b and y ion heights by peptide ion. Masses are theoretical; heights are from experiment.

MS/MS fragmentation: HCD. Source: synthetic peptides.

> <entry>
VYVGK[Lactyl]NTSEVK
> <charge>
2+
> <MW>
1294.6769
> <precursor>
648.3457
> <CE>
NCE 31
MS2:
• 147.113 ... 20 "y1"
• 246.181 ... 7 "y2"
• 263.139 ... 100 "b2"
• 362.207 ... 2 "b3"
• 367.198 ... 1 "b6++"
• 375.224 ... 1 "y3"
• 439.235 ... 2 "y7++"
• 462.256 ... 4 "y4"
• 467.746 ... 1 "y8++"
• 517.280 ... 6 "y9++"
• 575.293 ... 7 "b10++"
• 598.812 ... 9 "y10++"
• 619.345 ... 7 "b5"
• 677.346 ... 18 "y6"
• 877.463 ... 12 "y7"
• 934.484 ... 82 "y8"
• 1033.552 ... 52 "y9"
• 1050.510 ... 2 "b9"
• 1196.616 ... 5 "y10"

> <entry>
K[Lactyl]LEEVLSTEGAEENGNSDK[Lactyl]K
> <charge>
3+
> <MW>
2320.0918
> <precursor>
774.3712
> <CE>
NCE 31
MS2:
• 147.113 ... 100 "y1"
• 314.207 ... 37 "b2"
• 332.169 ... 13 "y5++"
• 336.184 ... 4 "b5++"
• 347.229 ... 16 "y2"
• 436.242 ... 5 "b7++"
• 443.250 ... 29 "b3"
• 462.256 ... 11 "y3"
• 486.766 ... 2 "b8++"
• 546.744 ... 10 "y9++"
• 551.287 ... 1 "b9++"
• 572.293 ... 24 "b4"
• 671.361 ... 44 "b5"
• 675.294 ... 5 "y12++"
• 720.352 ... 26 "y6"
• 744.359 ... 2 "b13++"
• 769.334 ... 12 "y14++"
• 784.445 ... 16 "b6"
• 801.381 ... 5 "b14++"
• 834.395 ... 17 "y7"
• 875.411 ... 3 "y16++"
• 930.429 ... 2 "b17++"
• 963.438 ... 22 "y8"
• 972.525 ... 9 "b8"
• 1092.480 ... 9 "y9"
• 1163.517 ... 7 "y10"
• 1220.539 ... 14 "y11"

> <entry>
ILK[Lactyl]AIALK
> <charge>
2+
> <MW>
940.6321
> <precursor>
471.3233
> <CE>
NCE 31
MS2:
• 147.113 ... 100 "y1"
• 227.175 ... 20 "b2"
• 260.197 ... 38 "y2"
• 331.234 ... 28 "y3"
• 414.781 ... 27 "y7++"
• 427.292 ... 3 "b3"
• 444.318 ... 15 "y4"
• 498.329 ... 9 "b4"
• 515.355 ... 37 "y5"
• 611.413 ... 1 "b5"
• 682.450 ... 4 "b6"
• 715.471 ... 98 "y6"
• 828.555 ... 38 "y7"

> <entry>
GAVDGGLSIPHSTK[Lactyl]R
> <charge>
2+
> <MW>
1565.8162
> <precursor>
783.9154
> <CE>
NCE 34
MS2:
• 129.066 ... 2 "b2"
• 175.119 ... 4 "y1"
• 228.134 ... 3 "b3"
• 343.161 ... 5 "b4"
• 375.235 ... 1 "y2"
• 400.183 ... 1 "b5"
• 455.759 ... 1 "y7++"
• 457.204 ... 2 "b6"
• 476.283 ... 3 "y3"
• 499.275 ... 1 "y8++"
• 546.278 ... 1 "b12++"
• 555.817 ... 1 "y9++"
• 563.315 ... 7 "y4"
• 570.288 ... 2 "b7"
• 584.328 ... 1 "y10++"
• 612.838 ... 3 "y11++"
• 657.320 ... 1 "b8"
• 670.352 ... 2 "y12++"
• 700.374 ... 5 "y5"
• 719.886 ... 1 "y13++"
• 755.405 ... 1 "y14++"
• 770.404 ... 1 "b9"
• 797.426 ... 100 "y6"
• 910.510 ... 10 "y7"
• 997.543 ... 29 "y8"
• 1004.516 ... 1 "b11"
• 1110.627 ... 6 "y9"
• 1167.648 ... 6 "y10"
• 1224.670 ... 13 "y11"
• 1339.696 ... 14 "y12"
• 1438.765 ... 1 "y13"

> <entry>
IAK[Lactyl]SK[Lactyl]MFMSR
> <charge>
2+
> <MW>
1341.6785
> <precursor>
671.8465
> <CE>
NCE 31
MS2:
• 175.119 ... 37 "y1"
• 185.128 ... 27 "b2"
• 262.151 ... 29 "y2"
• 385.245 ... 35 "b3"
• 393.191 ... 25 "y3"
• 436.212 ... 8 "y6++"
• 472.277 ... 7 "b4"
• 479.728 ... 2 "y7++"
• 540.260 ... 30 "y4"
• 541.275 ... 16 "b8++"
• 579.786 ... 19 "y8++"
• 871.416 ... 36 "y6"
• 958.448 ... 100 "y7"
• 1081.542 ... 1 "b8"
• 1158.565 ... 40 "y8"
• 1168.574 ... 1 "b9"
• 1229.602 ... 16 "y9"

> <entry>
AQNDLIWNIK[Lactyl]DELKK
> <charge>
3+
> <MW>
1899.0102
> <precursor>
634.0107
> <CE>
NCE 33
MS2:
• 147.113 ... 27 "y1"
• 200.103 ... 66 "b2"
• 275.208 ... 16 "y2"
• 314.146 ... 5 "b3"
• 388.292 ... 10 "y3"
• 416.742 ... 5 "y6++"
• 429.173 ... 11 "b4"
• 473.284 ... 11 "y7++"
• 517.334 ... 19 "y4"
• 530.306 ... 5 "y8++"
• 542.257 ... 6 "b5"
• 623.346 ... 38 "y9++"
• 632.361 ... 24 "y5"
• 634.835 ... 4 "b10++"
• 655.341 ... 7 "b6"
• 679.888 ... 23 "y10++"
• 736.430 ... 8 "y11++"
• 832.477 ... 70 "y6"
• 850.965 ... 12 "y13++"
• 945.562 ... 38 "y7"
• 1059.604 ... 69 "y8"
• 1245.684 ... 100 "y9"
• 1358.768 ... 26 "y10"